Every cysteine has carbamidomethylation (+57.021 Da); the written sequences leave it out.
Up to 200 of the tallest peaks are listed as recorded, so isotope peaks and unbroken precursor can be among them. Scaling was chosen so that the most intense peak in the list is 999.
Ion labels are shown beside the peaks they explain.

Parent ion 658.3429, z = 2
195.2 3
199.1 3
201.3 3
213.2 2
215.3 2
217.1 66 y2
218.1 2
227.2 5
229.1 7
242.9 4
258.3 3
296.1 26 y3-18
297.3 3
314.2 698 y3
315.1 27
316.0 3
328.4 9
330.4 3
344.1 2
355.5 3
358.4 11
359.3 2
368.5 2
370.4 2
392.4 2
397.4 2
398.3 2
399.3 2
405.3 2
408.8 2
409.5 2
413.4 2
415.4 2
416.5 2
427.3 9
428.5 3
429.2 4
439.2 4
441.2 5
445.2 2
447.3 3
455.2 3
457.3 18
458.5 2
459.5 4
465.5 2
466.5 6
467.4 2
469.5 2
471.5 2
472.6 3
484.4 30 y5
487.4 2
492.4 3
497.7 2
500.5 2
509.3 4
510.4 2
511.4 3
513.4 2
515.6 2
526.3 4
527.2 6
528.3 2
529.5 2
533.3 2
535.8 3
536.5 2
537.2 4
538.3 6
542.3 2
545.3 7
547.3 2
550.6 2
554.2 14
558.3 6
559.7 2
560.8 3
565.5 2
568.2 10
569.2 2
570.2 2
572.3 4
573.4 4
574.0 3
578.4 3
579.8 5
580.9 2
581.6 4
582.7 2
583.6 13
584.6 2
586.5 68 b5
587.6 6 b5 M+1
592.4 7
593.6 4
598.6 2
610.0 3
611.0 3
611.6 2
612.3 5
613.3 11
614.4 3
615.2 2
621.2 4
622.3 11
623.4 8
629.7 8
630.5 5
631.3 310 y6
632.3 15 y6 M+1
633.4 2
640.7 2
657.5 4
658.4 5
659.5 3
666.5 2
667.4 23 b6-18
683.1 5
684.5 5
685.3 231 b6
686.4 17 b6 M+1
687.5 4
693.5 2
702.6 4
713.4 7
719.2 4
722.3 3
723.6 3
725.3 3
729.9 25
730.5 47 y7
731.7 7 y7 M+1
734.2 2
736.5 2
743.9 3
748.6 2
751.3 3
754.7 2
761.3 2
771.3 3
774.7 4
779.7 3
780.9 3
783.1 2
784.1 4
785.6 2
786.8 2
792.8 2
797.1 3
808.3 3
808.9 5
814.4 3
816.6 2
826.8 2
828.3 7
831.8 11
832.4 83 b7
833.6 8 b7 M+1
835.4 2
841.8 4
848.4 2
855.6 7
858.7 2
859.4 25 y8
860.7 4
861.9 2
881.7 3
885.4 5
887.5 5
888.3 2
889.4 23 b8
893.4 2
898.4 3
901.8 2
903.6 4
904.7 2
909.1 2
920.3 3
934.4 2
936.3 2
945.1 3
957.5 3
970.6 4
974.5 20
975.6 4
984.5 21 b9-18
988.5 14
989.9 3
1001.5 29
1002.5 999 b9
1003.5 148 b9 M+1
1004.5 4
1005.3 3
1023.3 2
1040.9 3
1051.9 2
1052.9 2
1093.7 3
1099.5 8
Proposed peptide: DLVEEVFGIPPT
Match probability: 99%
PTMs: none
Intensity explained: 79%
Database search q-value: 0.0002
Species: Schizosaccharomyces pombe
Neutral mass: 1314.671 Da
Residues whose order the peaks leave open: D1-E4, P11-T12

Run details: Taxonomy: Schizosaccharomyces pombe OY26. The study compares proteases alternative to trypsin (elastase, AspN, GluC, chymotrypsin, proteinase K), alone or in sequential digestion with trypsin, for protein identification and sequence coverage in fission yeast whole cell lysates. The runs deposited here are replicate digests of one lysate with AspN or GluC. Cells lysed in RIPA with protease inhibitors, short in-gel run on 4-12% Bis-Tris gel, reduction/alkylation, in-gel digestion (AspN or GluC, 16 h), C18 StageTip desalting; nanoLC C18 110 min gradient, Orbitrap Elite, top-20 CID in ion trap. Sample details: strain: oy26; material: whole cell lysate; extract: in-gel digest with AspN. Digestion was done with Asp-N. Instrument and fragmentation method: LTQ Orbitrap Elite, CID. Expect fragment mass errors of up to 0.5 m/z.